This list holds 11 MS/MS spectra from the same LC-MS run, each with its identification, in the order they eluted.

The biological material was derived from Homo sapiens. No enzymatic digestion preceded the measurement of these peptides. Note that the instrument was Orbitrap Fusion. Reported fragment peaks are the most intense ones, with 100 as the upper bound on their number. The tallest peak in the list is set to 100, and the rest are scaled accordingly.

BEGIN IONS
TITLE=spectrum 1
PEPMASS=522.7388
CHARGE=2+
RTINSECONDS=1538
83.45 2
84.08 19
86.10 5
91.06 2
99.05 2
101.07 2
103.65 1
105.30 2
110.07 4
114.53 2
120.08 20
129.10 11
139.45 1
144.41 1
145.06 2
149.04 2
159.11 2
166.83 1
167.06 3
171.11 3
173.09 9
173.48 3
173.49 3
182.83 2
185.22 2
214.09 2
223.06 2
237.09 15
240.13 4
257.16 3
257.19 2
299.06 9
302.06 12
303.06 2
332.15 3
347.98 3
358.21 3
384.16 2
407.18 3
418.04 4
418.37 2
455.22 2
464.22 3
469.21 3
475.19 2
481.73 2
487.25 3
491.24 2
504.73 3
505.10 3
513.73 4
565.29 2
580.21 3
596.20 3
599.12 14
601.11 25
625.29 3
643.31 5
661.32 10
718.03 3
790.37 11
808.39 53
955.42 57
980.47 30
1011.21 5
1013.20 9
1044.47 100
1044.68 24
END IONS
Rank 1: KQTESSFM(+15.99)A - 0.99
PTMs: oxidation on M8; Precursor error: +3.5 ppm; Explained intensity: 58%; Backbone bonds with an ion: 6 of 8; Protein: Adhesion G protein-coupled receptor L1 (ADGRL1, O94910); Location: 1159-1167
Ions assigned: p at 1044.47 | b8 at 955.42 | b7 at 808.39 | immonium F at 120.08 | immonium K-NH3 at 84.08 | y2 at 237.09 | b7-H2O at 790.37 | b6 at 661.32 | y2-CH4SO at 173.09 | b6-H2O at 643.31 | b2-NH3 at 240.13 | p-H2O++ at 513.73 | b2 at 257.16 | b8-H2O++ at 469.21 | b3 at 358.21 | b4 at 487.25 | y3 at 384.16 | immonium Q at 101.07

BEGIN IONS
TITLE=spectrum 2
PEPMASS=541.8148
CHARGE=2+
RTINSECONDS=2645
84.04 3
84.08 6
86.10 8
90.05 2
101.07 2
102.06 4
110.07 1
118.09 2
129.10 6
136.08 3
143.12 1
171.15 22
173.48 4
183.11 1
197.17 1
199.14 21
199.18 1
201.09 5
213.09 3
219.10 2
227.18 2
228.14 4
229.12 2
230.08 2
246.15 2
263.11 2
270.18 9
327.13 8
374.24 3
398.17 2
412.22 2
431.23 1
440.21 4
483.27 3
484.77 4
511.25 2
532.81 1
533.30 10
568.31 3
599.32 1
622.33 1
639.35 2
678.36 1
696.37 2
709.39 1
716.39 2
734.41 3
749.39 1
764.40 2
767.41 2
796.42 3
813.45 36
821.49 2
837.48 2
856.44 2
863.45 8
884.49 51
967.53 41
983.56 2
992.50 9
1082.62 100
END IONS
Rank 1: VVAPDNLKQV - 0.99
PTMs: none; Precursor error: +1.7 ppm; Explained intensity: 70%; Backbone bonds with an ion: 7 of 9; Protein: Exocyst complex component 5 (EXOC5, O00471); Location: 665-674
Ions assigned: p at 1082.62 | y8 at 884.49 | y7 at 813.45 | a2 at 171.15 | b2 at 199.14 | b3 at 270.18 | immonium L/I at 86.10 | internal-PDN at 327.13 | immonium K-NH3 at 84.08 | internal-PDNL at 440.21 | y2-H2O at 228.14 | y7-NH3 at 796.42 | internal-PD at 213.09 | y3 at 374.24 | immonium Q-NH3 at 84.04 | internal-PDNLK at 568.31 | b9++ at 483.27 | internal-PDNLKQ at 696.37 | y9 at 983.56 | y6 at 716.39 | b8 at 837.48 | y1 at 118.09 | internal-APDN at 398.17 | internal-DN at 230.08 | immonium Q at 101.07 | y2 at 246.15 | y2-NH3 at 229.12 | p-H2O++ at 532.81 | b7 at 709.39

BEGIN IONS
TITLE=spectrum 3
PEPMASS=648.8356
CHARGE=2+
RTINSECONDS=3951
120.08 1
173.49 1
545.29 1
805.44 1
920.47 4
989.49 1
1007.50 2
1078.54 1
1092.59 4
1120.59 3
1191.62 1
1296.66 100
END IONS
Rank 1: RMKEFLDSLAS - 0.90
PTMs: none; Precursor error: +1.8 ppm; Explained intensity: 98%; Backbone bonds with an ion: 6 of 10; Protein: Transcriptional regulator QRICH1 (QRICH1, Q2TAL8); Location: 26-36
Ions assigned: p at 1296.66 | b7 at 920.47 | a9 at 1092.59 | b9 at 1120.59 | b8 at 1007.50 | b8-H2O at 989.49 | immonium F at 120.08 | b10 at 1191.62 | b6 at 805.44 | b4 at 545.29

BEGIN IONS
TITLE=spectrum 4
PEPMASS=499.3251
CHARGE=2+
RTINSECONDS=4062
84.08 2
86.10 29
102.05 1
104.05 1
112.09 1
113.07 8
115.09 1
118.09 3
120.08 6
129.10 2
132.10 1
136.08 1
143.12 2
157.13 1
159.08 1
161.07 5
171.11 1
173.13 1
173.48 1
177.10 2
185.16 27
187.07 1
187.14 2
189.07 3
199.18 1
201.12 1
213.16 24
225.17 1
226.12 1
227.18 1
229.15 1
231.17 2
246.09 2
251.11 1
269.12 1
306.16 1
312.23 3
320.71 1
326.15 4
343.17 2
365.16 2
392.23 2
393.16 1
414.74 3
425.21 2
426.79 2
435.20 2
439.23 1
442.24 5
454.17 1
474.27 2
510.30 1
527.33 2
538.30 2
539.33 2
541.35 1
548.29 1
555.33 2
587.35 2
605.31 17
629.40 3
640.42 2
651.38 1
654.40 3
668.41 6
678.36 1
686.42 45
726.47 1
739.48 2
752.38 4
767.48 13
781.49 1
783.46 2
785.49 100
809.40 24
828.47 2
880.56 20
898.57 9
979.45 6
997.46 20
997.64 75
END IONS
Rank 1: VLVGERIIV - 0.99
PTMs: none; Precursor error: +2.5 ppm; Explained intensity: 69%; Backbone bonds with an ion: 7 of 8; Protein: Alpha-parvin (PARVA, Q9NVD7); Location: 108-116
Ions assigned: y7 at 785.49 | p at 997.64 | y6 at 686.42 | immonium L/I at 86.10 | a2 at 185.16 | b2 at 213.16 | b8 at 880.56 | b7 at 767.48 | y8 at 898.57 | y6-H2O at 668.41 | internal-VGER at 442.24 | y1 at 118.09 | b3 at 312.23 | b6 at 654.40 | y5 at 629.40 | a7 at 739.48 | y2 at 231.17 | internal-GER at 343.17 | immonium R-NH3 at 112.09 | internal-GE-CO at 159.08 | internal-GE at 187.07 | internal-II at 227.18 | immonium E at 102.05 | internal-II-CO at 199.18

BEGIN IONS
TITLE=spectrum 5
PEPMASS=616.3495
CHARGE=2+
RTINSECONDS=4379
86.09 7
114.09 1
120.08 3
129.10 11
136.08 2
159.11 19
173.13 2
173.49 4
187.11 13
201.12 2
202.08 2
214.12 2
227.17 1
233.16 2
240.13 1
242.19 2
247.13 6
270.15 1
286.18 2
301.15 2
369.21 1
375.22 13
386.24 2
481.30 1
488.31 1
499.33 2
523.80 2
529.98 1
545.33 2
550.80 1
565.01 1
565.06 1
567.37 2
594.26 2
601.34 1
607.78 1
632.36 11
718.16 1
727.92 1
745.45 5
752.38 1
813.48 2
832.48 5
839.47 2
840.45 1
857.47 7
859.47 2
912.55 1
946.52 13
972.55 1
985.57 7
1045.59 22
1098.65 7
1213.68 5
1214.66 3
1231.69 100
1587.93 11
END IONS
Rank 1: SVVNSLSGLKLD - 0.99
PTMs: none; Precursor error: +2.0 ppm; Explained intensity: 77%; Backbone bonds with an ion: 10 of 11; Protein: DENN domain-containing protein 4C (DENND4C, Q5VZ89); Location: 1340-1351
Ions assigned: p at 1231.69 | y10 at 1045.59 | a2 at 159.11 | y3 at 375.22 | y9 at 946.52 | b2 at 187.11 | y6 at 632.36 | b9 at 857.47 | b10 at 985.57 | immonium L/I at 86.09 | b11 at 1098.65 | y2 at 247.13 | y8 at 832.48 | y7 at 745.45 | internal-VN at 214.12 | y5 at 545.33 | internal-SL at 201.12 | b3 at 286.18 | internal-LK at 242.19 | internal-VNS at 301.15 | internal-SL-CO at 173.13 | b9-H2O at 839.47 | internal-NS at 202.08 | internal-SGLK at 386.24 | b9-NH3 at 840.45 | y4 at 488.31

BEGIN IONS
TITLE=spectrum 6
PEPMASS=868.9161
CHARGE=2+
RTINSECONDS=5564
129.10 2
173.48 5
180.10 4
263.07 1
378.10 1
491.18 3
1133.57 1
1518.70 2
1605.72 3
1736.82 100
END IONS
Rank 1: LM(+15.99)DDIYQFSKNFSL - 0.90
PTMs: oxidation on M2; Precursor error: +2.8 ppm; Explained intensity: 89%; Backbone bonds with an ion: 4 of 13; Protein: NADH dehydrogenase [ubiquinone] iron-sulfur protein 2, mitochondrial (NDUFS2, O75306); Location: 240-253
Ions assigned: p at 1736.82 | b4 at 491.18 | b13 at 1605.72 | b12 at 1518.70 | y9 at 1133.57

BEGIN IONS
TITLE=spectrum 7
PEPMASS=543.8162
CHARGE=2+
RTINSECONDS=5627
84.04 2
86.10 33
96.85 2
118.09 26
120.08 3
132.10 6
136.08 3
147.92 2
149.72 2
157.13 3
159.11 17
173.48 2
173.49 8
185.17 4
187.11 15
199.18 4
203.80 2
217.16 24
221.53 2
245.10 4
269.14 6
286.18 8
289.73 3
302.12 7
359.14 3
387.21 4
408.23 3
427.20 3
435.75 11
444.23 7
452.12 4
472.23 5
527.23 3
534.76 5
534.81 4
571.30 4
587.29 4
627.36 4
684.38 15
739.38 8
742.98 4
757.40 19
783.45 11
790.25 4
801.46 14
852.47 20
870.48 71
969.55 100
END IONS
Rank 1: SVVGPM(+15.99)GLLVV - 0.99
PTMs: oxidation on M6; Precursor error: +2.2 ppm; Explained intensity: 73%; Backbone bonds with an ion: 6 of 10; Protein: Receptor-type tyrosine-protein phosphatase S (PTPRS, Q13332); Location: 11-21
Ions assigned: b10 at 969.55 | b9 at 870.48 | immonium L/I at 86.10 | y1 at 118.09 | y2 at 217.16 | b9-H2O at 852.47 | b8 at 757.40 | a2 at 159.11 | b2 at 187.11 | y8 at 801.46 | b3 at 286.18 | b8-H2O at 739.38 | internal-GPM(+15.99) at 302.12 | p-H2O++ at 534.81 | internal-PM(+15.99) at 245.10 | b6 at 587.29 | internal-PM(+15.99)GLLV at 627.36 | internal-GPM(+15.99)G at 359.14

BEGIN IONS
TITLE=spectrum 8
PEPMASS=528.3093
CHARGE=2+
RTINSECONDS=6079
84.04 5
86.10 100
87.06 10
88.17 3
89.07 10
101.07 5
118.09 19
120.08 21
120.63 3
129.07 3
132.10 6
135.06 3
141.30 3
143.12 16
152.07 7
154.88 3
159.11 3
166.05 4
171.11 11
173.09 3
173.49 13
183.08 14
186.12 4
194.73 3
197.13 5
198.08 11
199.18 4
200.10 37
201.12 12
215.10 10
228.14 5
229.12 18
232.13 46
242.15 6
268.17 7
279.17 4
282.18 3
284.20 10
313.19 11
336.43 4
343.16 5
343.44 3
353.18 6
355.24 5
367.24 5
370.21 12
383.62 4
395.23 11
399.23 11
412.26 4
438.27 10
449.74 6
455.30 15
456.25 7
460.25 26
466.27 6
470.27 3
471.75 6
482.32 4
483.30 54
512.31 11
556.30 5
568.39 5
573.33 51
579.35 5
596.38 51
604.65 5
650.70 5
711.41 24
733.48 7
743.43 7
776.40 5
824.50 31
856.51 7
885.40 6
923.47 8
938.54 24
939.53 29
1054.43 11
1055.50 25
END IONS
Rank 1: AQLGIIDINV - 0.99
PTMs: none; Precursor error: +1.7 ppm; Explained intensity: 69%; Backbone bonds with an ion: 8 of 9; Protein: Lariat debranching enzyme (DBR1, Q9UK59); Location: 372-381
Ions assigned: immonium L/I at 86.10 | b5 at 483.30 | y5 at 573.33 | b6 at 596.38 | y2 at 232.13 | b2 at 200.10 | b8 at 824.50 | y4 at 460.25 | b7 at 711.41 | b9 at 938.54 | y1 at 118.09 | internal-ID at 229.12 | internal-LG-CO at 143.12 | a5 at 455.30 | b2-NH3 at 183.08 | internal-ID-CO at 201.12 | b4 at 370.21 | internal-GIID at 399.23 | internal-LG at 171.11 | b3 at 313.19 | y2-NH3 at 215.10 | internal-LGI at 284.20 | immonium N at 87.06 | y8 at 856.51 | internal-IDIN at 456.25 | y7 at 743.43 | internal-QL at 242.15 | b4-NH3 at 353.18 | b5-NH3 at 466.27 | internal-IN at 228.14 | immonium Q-NH3 at 84.04 | y5-NH3 at 556.30 | b6-NH3 at 579.35 | a6 at 568.39 | immonium Q at 101.07 | internal-QLGI at 412.26

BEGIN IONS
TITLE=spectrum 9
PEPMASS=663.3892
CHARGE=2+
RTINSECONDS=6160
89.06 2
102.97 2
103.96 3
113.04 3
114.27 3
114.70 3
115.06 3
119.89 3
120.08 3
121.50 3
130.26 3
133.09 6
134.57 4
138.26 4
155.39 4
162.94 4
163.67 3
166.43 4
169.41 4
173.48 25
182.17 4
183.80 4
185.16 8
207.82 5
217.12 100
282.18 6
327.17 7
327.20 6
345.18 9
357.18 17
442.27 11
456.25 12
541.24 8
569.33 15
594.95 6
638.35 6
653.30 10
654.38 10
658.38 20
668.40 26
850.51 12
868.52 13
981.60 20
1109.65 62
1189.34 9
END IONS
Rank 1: VLNEIVSILQPT - 0.99
PTMs: none; Precursor error: +2.7 ppm; Explained intensity: 71%; Backbone bonds with an ion: 7 of 11; Protein: Tumor necrosis factor receptor superfamily member 10B (TNFRSF10B, O14763); Location: 271-282
Ions assigned: y2 at 217.12 | b10 at 1109.65 | b6 at 668.40 | b9 at 981.60 | y6 at 658.38 | internal-LNE at 357.18 | b5 at 569.33 | b8 at 868.52 | b8-H2O at 850.51 | b4 at 456.25 | internal-SILQ at 442.27 | p-H2O++ at 654.38 | y3 at 345.18 | a2 at 185.16 | y3-H2O at 327.17 | b3 at 327.20

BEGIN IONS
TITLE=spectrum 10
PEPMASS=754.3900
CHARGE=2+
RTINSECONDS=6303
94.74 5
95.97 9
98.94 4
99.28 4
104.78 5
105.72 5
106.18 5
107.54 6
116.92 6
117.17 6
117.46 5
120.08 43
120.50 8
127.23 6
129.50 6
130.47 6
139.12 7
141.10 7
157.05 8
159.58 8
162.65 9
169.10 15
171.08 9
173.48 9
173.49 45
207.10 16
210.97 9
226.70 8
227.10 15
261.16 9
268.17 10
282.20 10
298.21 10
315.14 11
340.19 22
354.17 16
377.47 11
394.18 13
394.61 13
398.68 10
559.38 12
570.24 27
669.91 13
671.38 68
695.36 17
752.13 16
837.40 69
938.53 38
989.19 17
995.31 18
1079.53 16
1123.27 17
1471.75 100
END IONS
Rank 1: FLAPELPAVSEFST - 0.90
PTMs: none; Precursor error: +3.2 ppm; Explained intensity: 39%; Backbone bonds with an ion: 6 of 13; Protein: Trifunctional enzyme subunit beta, mitochondrial (HADHB, P55084); Location: 206-219
Ions assigned: y8 at 837.40 | b6 at 671.38 | immonium F at 120.08 | b9 at 938.53 | y5 at 570.24 | internal-PEL at 340.19 | y2 at 207.10 | y3 at 354.17 | y10 at 1079.53 | internal-PAV at 268.17 | b2 at 261.16

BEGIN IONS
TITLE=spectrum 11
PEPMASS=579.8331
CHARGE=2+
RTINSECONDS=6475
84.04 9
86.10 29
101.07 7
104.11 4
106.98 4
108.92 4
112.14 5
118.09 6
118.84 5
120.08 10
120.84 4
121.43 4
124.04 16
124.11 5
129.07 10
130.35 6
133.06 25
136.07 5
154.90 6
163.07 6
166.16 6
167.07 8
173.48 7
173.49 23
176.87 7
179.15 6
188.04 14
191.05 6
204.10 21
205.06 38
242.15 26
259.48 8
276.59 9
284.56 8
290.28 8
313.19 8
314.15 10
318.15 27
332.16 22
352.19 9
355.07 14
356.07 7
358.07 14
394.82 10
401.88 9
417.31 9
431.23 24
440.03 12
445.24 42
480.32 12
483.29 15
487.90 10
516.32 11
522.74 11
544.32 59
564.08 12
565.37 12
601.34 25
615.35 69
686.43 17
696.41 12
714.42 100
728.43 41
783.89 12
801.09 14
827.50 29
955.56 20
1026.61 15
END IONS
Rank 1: GM(+15.99)LLLGLLQAGG - 0.99
PTMs: oxidation on M2; Precursor error: +3.3 ppm; Explained intensity: 64%; Backbone bonds with an ion: 9 of 11; Protein: Lanosterol 14-alpha demethylase (CYP51A1, Q16850); Location: 6-17
Ions assigned: b7 at 714.42 | y7 at 615.35 | b5 at 544.32 | y5 at 445.24 | y8 at 728.43 | b2 at 205.06 | b8 at 827.50 | immonium L/I at 86.10 | b3 at 318.15 | internal-LQ at 242.15 | b6 at 601.34 | y2 at 133.06 | b4 at 431.23 | y4 at 332.16 | y3 at 204.10 | b9 at 955.56 | a7 at 686.43 | b7-H2O at 696.41 | b5-CH4SO at 480.32 | a5 at 516.32 | y4-H2O at 314.15 | internal-AG at 129.07 | immonium Q-NH3 at 84.04 | internal-LQA at 313.19 | immonium Q at 101.07